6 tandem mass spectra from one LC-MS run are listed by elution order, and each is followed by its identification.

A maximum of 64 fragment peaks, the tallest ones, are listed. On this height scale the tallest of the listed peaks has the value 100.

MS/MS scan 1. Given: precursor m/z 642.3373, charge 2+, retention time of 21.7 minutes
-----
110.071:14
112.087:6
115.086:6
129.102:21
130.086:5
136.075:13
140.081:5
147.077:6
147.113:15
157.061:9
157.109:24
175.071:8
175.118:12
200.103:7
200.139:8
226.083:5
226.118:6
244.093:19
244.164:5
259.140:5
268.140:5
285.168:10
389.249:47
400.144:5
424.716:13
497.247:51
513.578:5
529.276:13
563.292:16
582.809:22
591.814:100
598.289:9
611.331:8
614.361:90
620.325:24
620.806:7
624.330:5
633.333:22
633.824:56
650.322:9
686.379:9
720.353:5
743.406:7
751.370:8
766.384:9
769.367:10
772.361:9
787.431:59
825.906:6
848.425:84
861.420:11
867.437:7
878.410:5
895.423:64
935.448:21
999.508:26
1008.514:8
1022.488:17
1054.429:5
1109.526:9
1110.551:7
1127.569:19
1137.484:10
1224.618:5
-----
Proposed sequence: RQPDTPAELRT - secure
Interpreted peaks: 895.42 b8, 787.43 y7, 633.82 p-NH3^2+, 497.25 b4, 389.25 y3, 999.51 y9, 633.33 p-H2O^2+, 582.81 b10^2+, 1127.57 y10, 285.17 b2, 686.38 y6, 598.29 b5, 766.38 b7, 1008.51 b9, 867.44 a8, 1110.55 y10-NH3, 112.09 immonium R-NH3, 259.14 y2-NH3, 878.41 b8-NH3, 268.14 b2-NH3

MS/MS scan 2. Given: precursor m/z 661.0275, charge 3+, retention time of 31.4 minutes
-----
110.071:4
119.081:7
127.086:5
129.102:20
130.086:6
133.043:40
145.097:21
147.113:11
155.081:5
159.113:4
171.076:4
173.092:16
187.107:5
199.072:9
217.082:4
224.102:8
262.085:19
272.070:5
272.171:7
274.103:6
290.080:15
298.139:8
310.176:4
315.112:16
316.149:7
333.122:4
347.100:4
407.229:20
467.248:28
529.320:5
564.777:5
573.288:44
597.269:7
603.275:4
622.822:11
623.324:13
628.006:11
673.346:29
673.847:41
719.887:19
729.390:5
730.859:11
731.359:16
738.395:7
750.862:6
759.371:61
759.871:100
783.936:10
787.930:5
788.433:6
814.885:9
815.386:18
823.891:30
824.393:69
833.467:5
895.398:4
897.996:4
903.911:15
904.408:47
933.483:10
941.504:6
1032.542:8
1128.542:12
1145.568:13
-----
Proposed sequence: VSEVKPTYRNSITVPYK - probable
Interpreted peaks: 407.23 y3, 129.10 y1-H2O, 719.89 y12^2+, 623.32 b11-NH3^2+ M+1, 622.82 b11-NH3^2+, 147.11 y1, 628.01 y16^3+, 783.94 y13^2+, 298.14 b3-H2O, 316.15 b3, 738.40 b13^2+, 941.50 y16^2+, 130.09 y1-NH3, 788.43 b14^2+ M+1, 833.47 y14^2+, 187.11 b2, 729.39 b13-H2O^2+, 787.93 b14^2+, 898.00 y15^2+, 159.11 a2, 310.18 y2
Probable co-eluting peptide: ATC(+57.02)EGDTVPDFQETRPR, 3+, precursor 660.30. Ions: 173.09 b2, 272.17 y2, 333.12 b3, 529.32 y4, 933.48 y7, 1145.57 y9

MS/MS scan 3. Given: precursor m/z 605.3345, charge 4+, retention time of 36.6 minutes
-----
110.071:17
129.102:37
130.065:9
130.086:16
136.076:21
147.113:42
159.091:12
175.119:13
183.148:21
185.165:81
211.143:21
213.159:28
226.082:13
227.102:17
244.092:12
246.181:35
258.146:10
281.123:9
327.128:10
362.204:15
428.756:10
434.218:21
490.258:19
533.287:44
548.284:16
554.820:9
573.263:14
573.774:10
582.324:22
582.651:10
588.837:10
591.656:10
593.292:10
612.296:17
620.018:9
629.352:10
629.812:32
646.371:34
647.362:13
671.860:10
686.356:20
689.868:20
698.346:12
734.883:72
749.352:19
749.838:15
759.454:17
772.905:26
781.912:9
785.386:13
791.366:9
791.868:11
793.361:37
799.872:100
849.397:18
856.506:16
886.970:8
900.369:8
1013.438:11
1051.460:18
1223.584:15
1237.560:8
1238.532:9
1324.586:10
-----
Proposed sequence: SDTRPLRHTWKPSPLIVMQR - probable
Interpreted peaks: 533.29 y4, 646.37 y5, 772.91 b13-H2O^2+, 434.22 y3, 689.87 b11^2+, 110.07 immonium H, 759.45 y6, 856.51 y7, 175.12 y1, 159.09 immonium W, 591.66 b15^3+, 629.35 b16^3+, 428.76 y7^2+, 554.82 y18^4+, 781.91 b13^2+

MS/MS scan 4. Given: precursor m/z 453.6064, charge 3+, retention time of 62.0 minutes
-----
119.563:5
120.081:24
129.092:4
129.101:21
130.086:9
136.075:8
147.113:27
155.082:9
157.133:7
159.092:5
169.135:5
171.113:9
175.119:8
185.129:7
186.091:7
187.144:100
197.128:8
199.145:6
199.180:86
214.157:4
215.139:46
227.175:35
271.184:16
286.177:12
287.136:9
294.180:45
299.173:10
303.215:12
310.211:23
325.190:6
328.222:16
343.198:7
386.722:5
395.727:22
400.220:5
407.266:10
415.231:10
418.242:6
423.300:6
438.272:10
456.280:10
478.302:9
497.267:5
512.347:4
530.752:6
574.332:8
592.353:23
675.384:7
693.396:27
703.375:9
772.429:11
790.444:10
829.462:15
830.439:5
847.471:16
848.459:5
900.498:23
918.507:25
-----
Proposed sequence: IITLAGPTNAIFK - secure
Interpreted peaks: 187.14 IT-CO internal, 199.18 a2, 215.14 IT internal, 294.18 y2, 227.18 b2, 693.40 y6, 147.11 y1, 918.51 y9, 120.08 immonium F, 900.50 y9-H2O, 310.21 b3-H2O, 592.35 y5, 395.73 y7^2+, 129.10 y1-H2O, 328.22 b3, 847.47 y8, 829.46 y8-H2O, 286.18 TLA internal, 772.43 y7-H2O, 790.44 y7, 299.17 NAI internal, 407.27 y3, 415.23 y8-H2O^2+, 130.09 y1-NH3, 155.08 GP internal, 478.30 y4, 287.14 TNA internal, 197.13 IT-H2O internal, 343.20 TLAG internal, 185.13 LA internal, 157.13 LA-CO internal, 675.38 y6-H2O, 423.30 b4-H2O, 386.72 y7-H2O^2+, 830.44 y8-NH3, 400.22 TNAI internal, 512.35 b5

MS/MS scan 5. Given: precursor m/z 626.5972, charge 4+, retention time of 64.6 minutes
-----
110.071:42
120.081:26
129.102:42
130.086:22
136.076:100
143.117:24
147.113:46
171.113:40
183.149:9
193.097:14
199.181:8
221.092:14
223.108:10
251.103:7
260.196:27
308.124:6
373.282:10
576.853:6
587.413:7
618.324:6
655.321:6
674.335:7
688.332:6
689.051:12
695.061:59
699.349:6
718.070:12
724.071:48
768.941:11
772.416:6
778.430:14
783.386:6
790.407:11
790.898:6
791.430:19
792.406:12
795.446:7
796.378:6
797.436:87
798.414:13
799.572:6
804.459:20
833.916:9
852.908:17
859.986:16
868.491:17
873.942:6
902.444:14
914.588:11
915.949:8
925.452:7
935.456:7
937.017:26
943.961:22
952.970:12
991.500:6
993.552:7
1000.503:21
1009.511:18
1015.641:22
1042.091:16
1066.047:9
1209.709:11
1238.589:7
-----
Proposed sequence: LGYSPLHQAAQQGHTDIVTLLLK - secure
Interpreted peaks: 136.08 immonium Y, 797.44 y22^3+, 695.06 y19^3+, 724.07 y20^3+, 147.11 y1, 129.10 y1-H2O, 110.07 immonium H, 171.11 b2, 260.20 y2, 937.02 y17^2+, 143.12 a2, 1015.64 y9, 130.09 y1-NH3, 1000.50 b19-H2O^2+, 804.46 y15^2+, 1009.51 b19^2+, 852.91 b16^2+, 868.49 y16^2+, 1042.09 y19^2+, 859.99 y16-NH3^2+, 193.10 GY-CO internal, 778.43 y21^3+, 221.09 GY internal, 914.59 y8, 768.94 y14^2+, 1209.71 y11, 223.11 YS-CO internal, 373.28 y3, 1066.05 b20^2+, 587.41 y5, 251.10 YS internal, 993.55 y18^2+, 795.45 y15-H2O^2+, 308.12 GYS internal, 576.85 y10^2+, 799.57 y7

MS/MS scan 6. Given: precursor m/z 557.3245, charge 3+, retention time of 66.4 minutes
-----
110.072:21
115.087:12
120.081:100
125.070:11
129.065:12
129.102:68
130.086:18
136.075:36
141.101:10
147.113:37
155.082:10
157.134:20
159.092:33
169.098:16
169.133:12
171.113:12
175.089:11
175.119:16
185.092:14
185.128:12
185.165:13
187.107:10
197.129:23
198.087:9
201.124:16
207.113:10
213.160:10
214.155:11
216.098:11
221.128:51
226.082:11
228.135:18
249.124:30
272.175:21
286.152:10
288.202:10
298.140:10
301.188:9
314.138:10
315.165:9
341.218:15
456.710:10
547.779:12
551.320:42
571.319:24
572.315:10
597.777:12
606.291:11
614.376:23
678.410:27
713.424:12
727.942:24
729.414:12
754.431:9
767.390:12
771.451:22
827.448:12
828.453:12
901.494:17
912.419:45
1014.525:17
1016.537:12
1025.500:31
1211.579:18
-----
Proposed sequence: QSVQIPVFVMIRPR - probable
Interpreted peaks: 120.08 immonium F, 551.32 p-H2O^3+, 678.41 y11^2+, 727.94 y12^2+, 614.38 y10^2+, 771.45 y6, 272.18 y2, 901.49 y7-NH3, 175.12 y1, 341.22 VQI internal, 216.10 b2, 298.14 b3-NH3, 315.17 b3, 754.43 y6-NH3, 198.09 b2-H2O

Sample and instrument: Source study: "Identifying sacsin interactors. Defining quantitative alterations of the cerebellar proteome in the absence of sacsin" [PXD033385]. Organisms in this study: Homo sapiens and Mus musculus. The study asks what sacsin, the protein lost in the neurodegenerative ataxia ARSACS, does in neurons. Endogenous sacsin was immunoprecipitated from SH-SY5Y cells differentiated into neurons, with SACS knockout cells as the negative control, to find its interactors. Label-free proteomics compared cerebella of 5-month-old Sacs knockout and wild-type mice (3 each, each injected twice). Conditions of this sample: strain: C57BL/6; material: cerebellum; genotype: wild type; extract: whole tissue lysate (8 M urea); method: Orbitrap Exploris 480. The peptides result from digestion with trypsin. Spectra were acquired by HCD fragmentation.